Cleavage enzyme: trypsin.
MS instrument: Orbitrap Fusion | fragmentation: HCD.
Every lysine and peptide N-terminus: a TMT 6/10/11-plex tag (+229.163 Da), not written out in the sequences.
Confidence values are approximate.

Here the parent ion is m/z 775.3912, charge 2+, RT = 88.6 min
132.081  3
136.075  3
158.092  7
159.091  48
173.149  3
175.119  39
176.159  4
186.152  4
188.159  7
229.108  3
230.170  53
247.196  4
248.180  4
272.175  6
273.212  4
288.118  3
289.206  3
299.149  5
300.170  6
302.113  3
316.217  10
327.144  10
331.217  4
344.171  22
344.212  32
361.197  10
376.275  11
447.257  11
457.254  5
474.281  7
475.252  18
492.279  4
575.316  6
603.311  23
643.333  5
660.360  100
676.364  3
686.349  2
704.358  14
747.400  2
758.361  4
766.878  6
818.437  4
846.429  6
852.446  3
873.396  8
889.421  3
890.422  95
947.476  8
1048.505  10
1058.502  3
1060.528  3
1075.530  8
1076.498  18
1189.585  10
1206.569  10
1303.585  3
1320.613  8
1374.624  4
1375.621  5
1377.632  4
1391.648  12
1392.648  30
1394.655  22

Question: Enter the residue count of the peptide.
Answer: The peptide is 10 residues long.

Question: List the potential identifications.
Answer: NMQTADWLWR
How sure: 99%
Could also be: nothing close

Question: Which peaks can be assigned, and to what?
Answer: y1 +R at 175.119, y2 +W at 361.197, y3 +L at 474.281, y4 +W at 660.360, y6 +AD at 846.429, y7 +T at 947.476, y8 +Q at 1075.530, y9 +M at 1206.569, b1 +N at 344.212, b2 +M at 475.252, b3 +Q at 603.311, b4 +T at 704.358, b6 +AD at 890.422, b7 +W at 1076.498, b8 +L at 1189.585, y1-NH3 at 158.092, y2-NH3 at 344.171, y3-NH3 at 457.254, y4-NH3 at 643.333, b4-H2O at 686.349, b6-NH3 at 873.396, a1 at 316.217, a2 at 447.257, a3 at 575.316, a4 at 676.364, a7 at 1048.505, precursor-NH3^2 at 766.878, internal WL-CO at 272.175, internal TAD at 288.118, internal WL at 300.170, internal DW at 302.113, imm W at 159.091, intact tag at 230.170

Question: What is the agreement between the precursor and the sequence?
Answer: theoretical_mz=775.3928; error=-2.0 ppm.

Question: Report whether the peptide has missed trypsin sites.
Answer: Zero.

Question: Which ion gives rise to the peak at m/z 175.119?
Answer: The identity of the m/z 175.119 peak is y1: the last residue (R), charge 1+.

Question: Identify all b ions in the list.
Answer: b1, b2, b3, b4, b6, b7 and b8.